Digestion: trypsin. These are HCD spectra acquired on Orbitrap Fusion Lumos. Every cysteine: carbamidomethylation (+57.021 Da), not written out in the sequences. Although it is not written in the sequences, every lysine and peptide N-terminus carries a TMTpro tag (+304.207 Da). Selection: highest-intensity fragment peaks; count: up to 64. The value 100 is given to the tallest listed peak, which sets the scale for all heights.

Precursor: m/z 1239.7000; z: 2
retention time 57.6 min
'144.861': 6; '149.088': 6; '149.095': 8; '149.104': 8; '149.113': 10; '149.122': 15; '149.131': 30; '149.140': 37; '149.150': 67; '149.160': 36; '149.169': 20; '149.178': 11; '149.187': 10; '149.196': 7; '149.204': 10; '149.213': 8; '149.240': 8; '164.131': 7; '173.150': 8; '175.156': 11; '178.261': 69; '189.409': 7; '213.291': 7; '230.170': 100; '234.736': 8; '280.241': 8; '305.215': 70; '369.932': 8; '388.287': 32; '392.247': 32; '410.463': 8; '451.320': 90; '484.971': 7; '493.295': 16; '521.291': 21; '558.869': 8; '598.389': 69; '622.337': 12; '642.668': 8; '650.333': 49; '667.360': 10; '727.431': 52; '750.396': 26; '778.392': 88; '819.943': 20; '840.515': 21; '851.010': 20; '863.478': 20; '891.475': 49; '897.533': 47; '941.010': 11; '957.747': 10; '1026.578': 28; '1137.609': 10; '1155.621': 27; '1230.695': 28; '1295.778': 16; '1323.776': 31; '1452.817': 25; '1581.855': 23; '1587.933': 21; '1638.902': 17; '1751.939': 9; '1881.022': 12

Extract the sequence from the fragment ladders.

Precursor at m/z 1239.7000 and 2+, hence neutral mass 2477.385 Da.

y series, read from the C-terminus, starting from water plus a proton (19.018):
y1 451.320: +432.302 = K(+304.21)
y2 598.389: +147.069 = F
y3 727.431: +129.042 = E
y4 840.515: +113.084 = L/I
y5 897.533: +57.018 = G
y6 1026.578: +129.045 = E
y7 1155.621: +129.043 = E
y8 1587.933: +432.312 = K(+304.21)
Subtracting the last y ion from MH+: 890.46 = a gap, not read here

b ladder from the N-terminus, baseline proton = 1.007:
b1 392.247: +391.240 = S with the terminal +304.21
b2 521.291: +129.044 = E
b3 650.333: +129.042 = E
b4 778.392: +128.059 = Q
b5 891.475: +113.083 = L/I
b6 1323.776: +432.301 = K(+304.21)
b7 1452.817: +129.041 = E
b8 1581.855: +129.038 = E
b? 1881.022: +299.167 = a gap, perhaps L/I + W
MH+ less water exceeds the last b ion by 579.36, corresponding to a gap, perhaps F + K(+304.21)

The match is the peptide SEEQLKEEGIEFK. Its calculated mass is 2477.384 Da. The masses do not tell L from I, so that choice is not read from the ladders.

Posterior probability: 99%
Annotation: whole tag 305.215, b1+ 392.247, y1+ 451.320, a2+ 493.295, b2+ 521.291, y2+ 598.389, a3+ 622.337, b3+ 650.333, y3+ 727.431, a4+ 750.396, b4+ 778.392, b9++ 819.943, y4+ 840.515, y9++ 851.010, a5+ 863.478, b5+ 891.475, y5+ 897.533, b11++ 941.010, y6+ 1026.578, y7-H2O+ 1137.609, y7+ 1155.621, prec-H2O++ 1230.695, a6+ 1295.778, b6+ 1323.776, b7+ 1452.817, b8+ 1581.855, y8+ 1587.933, b9+ 1638.902, b11+ 1881.022